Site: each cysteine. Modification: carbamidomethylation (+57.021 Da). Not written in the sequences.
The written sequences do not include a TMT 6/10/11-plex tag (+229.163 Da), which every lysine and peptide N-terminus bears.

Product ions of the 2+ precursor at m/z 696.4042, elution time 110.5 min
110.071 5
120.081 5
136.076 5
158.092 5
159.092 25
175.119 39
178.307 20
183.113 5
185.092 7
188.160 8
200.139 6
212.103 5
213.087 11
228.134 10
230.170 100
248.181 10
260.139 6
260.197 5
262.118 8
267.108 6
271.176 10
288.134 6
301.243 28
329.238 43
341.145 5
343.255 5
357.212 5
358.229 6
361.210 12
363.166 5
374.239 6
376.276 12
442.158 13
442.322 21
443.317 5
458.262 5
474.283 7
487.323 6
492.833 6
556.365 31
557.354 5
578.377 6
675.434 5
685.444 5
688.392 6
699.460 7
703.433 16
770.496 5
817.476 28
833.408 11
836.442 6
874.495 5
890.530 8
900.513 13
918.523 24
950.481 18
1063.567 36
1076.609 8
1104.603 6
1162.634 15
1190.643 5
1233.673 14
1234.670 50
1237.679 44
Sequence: VLNFNTWIR, probability 99%
Mods: only the fixed ones | Calculated monoisotopic mass: 1390.7924 Da | Precursor mass error: +1.0 ppm | Backbone bonds with an ion: 8 of 8 | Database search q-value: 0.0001 | Observed mass: 1390.794 Da | Order not shown by the fragments: none
Ion assignments: 175.119: y1; 474.283: y3; 836.442: y6; 950.481: y7; 1063.567: y8; 329.238: b1; 442.322: b2; 556.365: b3; 703.433: b4; 817.476: b5; 918.523: b6; 1104.603: b7; 158.092: y1-NH3; 271.176: y2-NH3; 900.513: b6-H2O; 301.243: a1; 675.434: a4; 890.530: a6; 1076.609: a7; 200.139: int LN-CO; 228.134: int LN; 260.139: int TW-CO; 262.118: int NF; 288.134: int TW; 363.166: int FNT; 120.081: imm. F; 159.092: imm. W; 230.170: tag ion

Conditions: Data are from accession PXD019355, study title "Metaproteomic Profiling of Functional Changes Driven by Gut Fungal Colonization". Source organism: Mus musculus. Conditions of this sample: material: jejunal tissue. Digestion was done with trypsin. Which instrument and fragmentation? Orbitrap Fusion Lumos and HCD.